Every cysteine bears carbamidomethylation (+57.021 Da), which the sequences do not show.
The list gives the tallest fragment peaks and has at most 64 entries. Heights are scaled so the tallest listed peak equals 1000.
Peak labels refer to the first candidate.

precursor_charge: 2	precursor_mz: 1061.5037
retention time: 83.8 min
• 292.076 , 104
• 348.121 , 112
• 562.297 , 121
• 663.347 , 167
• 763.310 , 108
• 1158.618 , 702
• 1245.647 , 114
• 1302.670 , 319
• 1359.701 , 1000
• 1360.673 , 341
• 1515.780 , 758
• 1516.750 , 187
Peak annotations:
| m/z | ion |
|---|---|
| 562.30 | y5 |
| 663.35 | y6 +T |
| 1158.62 | y11 |
| 1245.65 | y12 +S |
| 1302.67 | y13 +G |
| 1359.70 | y14 +G |
| 1515.78 | y16 +GV |
| 348.12 | b3 +TDM |
| 763.31 | b7 |
| 292.08 | internal MC |
Candidates:
1. TDMCVGVGGSPEGIVTACAIK | 90%
Molecular formula: C87H148N24O31S3
Precursor mass error: +1.1 ppm
Backbone bonds with an ion: 8 of 20
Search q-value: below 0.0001
Observed mass: 2120.993 Da

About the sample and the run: Species of origin: Microbacterium sp. The sample: strain: Viu2A. Enzyme used for proteolysis: trypsin. Data were collected on Q Exactive HF.